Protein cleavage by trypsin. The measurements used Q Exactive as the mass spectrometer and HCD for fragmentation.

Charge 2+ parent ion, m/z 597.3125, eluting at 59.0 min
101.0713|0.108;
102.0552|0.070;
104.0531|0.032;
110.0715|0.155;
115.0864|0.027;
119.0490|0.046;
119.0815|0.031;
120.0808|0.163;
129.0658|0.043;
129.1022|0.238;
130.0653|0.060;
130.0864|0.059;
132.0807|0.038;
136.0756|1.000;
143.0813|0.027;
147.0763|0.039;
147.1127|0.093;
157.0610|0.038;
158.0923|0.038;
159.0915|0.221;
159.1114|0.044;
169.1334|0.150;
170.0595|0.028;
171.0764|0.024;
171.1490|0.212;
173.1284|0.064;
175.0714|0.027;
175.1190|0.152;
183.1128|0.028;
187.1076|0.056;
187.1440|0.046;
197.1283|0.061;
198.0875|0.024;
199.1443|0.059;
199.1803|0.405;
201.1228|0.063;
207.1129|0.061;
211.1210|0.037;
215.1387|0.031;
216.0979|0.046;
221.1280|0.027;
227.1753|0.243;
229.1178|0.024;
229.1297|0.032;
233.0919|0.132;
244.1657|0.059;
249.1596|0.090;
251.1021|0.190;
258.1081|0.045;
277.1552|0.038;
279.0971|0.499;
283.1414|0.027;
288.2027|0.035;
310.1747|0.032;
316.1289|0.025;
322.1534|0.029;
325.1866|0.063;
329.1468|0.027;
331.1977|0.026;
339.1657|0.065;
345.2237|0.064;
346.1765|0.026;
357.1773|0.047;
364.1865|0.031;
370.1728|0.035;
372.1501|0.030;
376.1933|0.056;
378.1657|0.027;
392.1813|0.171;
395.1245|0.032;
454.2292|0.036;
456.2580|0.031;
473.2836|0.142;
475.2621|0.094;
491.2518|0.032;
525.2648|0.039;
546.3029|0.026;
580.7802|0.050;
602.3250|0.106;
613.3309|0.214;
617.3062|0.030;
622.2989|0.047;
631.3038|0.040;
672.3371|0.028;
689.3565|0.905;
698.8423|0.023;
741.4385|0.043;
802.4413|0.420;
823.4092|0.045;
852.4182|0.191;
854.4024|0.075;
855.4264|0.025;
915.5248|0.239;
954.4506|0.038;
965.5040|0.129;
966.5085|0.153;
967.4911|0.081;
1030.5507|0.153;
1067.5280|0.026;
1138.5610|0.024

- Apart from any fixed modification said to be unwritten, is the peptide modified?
  No.

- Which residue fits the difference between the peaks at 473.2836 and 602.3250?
  The difference is 129.0414, which corresponds to glutamate (E), residue mass 129.0426.

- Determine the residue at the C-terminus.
  Arginine, i.e. R.

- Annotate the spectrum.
  y1 +R at 175.1190 | y2 +L at 288.2027 | y3 +G at 345.2237 | y4 +Q at 473.2836 | y5 +E at 602.3250 | y6 +S at 689.3565 | y7 +L at 802.4413 | y8 +L at 915.5248 | y9 +D at 1030.5507 | b2 +YD at 279.0971 | b3 +L at 392.1813 | y1-NH3 at 158.0923 | y4-NH3 at 456.2580 | y6-NH3 at 672.3371 | a2 at 251.1021 | a3 at 364.1865 | int(LS-CO) at 173.1284 | int(LS-H2O) at 183.1128 | int(LL-CO) at 199.1803 | int(LS) at 201.1228 | int(LL) at 227.1753 | int(DL) at 229.1178 | int(EQ) at 258.1081 | Imm-Q at 101.0713 | Imm-E at 102.0552 | Imm-Y at 136.0756

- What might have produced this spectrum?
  {"YDLLSEQGLR": "99%"}

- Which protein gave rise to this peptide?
  RE67757p (Ski6, Q8SYC8), residues 5 to 14.

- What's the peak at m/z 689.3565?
  m/z 689.3565 is assigned as y6, that is, the last 6 residues (SEQGLR), charge 1+.

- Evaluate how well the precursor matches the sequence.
  Expected m/z 597.3117; deviation +1.4 ppm.

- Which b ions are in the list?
  b2 and b3.